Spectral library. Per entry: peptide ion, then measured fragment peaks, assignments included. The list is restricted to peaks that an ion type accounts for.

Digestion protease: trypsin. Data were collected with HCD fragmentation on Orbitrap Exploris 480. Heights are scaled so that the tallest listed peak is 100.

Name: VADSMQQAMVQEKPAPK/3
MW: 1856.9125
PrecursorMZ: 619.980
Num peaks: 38
101.07 14 imm. Q
104.05 33 imm. M
129.10 62 y1-H2O
143.12 100 a2
147.11 12 y1
171.11 58 b2
203.07 10 int(DS)
226.16 7 y2-H2O
244.17 37 y2
257.13 10 int(QQ)
260.11 10 int(MQ)
274.11 13 int(ADS)
286.14 17 b3
373.17 7 b4
390.23 9 y7-H2O²⁺
412.26 50 y4
540.36 19 y5
549.81 8 y10²⁺
604.83 11 y11-H2O²⁺
605.33 19 y11-NH3²⁺
613.84 10 y11²⁺
668.87 21 y12-H2O²⁺
669.36 45 y12-NH3²⁺
677.87 22 y12²⁺
743.39 11 y13²⁺
743.89 11 y13²⁺ M+1
780.44 12 y7-NH3
786.92 15 y14²⁺
797.46 42 y7
844.42 30 y15²⁺
844.92 41 y15²⁺ M+1
871.43 12 y16-NH3²⁺
879.94 32 y16²⁺
896.54 36 y8
1027.56 48 y9
1098.60 48 y10
1209.66 9 y11-NH3
1226.68 29 y11
P(correct): 99%

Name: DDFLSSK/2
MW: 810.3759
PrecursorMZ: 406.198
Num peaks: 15
120.08 46 imm. F
129.10 65 y1-H2O
130.09 28 y1-NH3
147.11 100 y1
203.07 22 a2
216.14 4 y2-H2O
231.06 16 b2
234.15 20 y2
303.17 3 y3-H2O
321.18 40 y3
378.13 4 b3
416.26 3 y4-H2O
434.26 29 y4
581.33 32 y5
696.36 6 y6
P(correct): 99%

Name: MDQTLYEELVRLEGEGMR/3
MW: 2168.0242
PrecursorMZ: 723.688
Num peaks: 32
101.07 18 imm. Q
104.05 28 imm. M
136.08 11 imm. Y
175.12 7 y1
187.15 5 int(TL-CO)
197.13 4 int(TL-H2O)
212.10 5 int(QT-H2O)
215.14 4 int(TL)
219.08 8 a2
230.12 5 int(QT)
244.09 6 int(DQ)
247.08 13 b2
363.19 7 y3
375.14 10 b3
458.17 10 b4-H2O
474.24 5 y8²⁺
476.18 8 b4
549.25 9 y5
580.32 11 y10²⁺
644.84 21 y11²⁺
678.29 4 y6
709.36 37 y12²⁺
790.89 100 y13²⁺
847.44 60 y14²⁺
889.45 5 y15-NH3²⁺
897.96 69 y15²⁺
903.93 5 b15²⁺
953.00 7 y16-H2O²⁺
953.47 19 y16-NH3²⁺
961.99 27 y16²⁺
1011.00 7 y17-NH3²⁺
1019.50 36 y17²⁺
P(correct): 99%